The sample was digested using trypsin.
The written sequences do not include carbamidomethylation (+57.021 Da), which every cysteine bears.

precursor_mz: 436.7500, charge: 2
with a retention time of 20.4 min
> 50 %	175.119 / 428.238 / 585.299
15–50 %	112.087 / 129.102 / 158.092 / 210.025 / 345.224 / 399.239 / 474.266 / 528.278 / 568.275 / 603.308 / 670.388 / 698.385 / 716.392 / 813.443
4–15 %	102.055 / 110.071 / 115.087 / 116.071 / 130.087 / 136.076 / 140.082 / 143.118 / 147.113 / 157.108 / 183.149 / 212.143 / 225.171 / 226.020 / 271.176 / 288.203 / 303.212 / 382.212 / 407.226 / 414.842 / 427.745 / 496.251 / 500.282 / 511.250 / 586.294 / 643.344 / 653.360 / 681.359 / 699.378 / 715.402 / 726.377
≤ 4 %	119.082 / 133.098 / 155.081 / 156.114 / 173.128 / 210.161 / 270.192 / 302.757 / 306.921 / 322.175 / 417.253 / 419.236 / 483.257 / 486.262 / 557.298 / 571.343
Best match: RIEEGIR
Probability: 80%
Runners-up: RLEEGIR, 10%; RIEEGLR, 10%
I/L variants: identical fragment masses.
Observed mass: 871.485 Da
Peak labels (first sequence):
| m/z | ion |
|---|---|
| 102.055 | E immonium |
| 112.087 | R-NH3 immonium |
| 157.108 | y1-H2O+ |
| 158.092 | y1-NH3+ |
| 175.119 | y1+ |
| 270.192 | b2+ |
| 271.176 | y2-NH3+ |
| 288.203 | y2+ |
| 345.224 | y3+ |
| 382.212 | b3-NH3+ |
| 399.239 | b3+ |
| 427.745 | p-H2O++ |
| 428.238 | p-NH3++ |
| 474.266 | y4+ |
| 500.282 | a4+ |
| 511.250 | b4-NH3+ |
| 528.278 | b4+ |
| 568.275 | b5-NH3+ |
| 585.299 | b5+ |
| 603.308 | y5+ |
| 670.388 | a6+ |
| 681.359 | b6-NH3+ |
| 698.385 | b6+ |
| 716.392 | y6+ |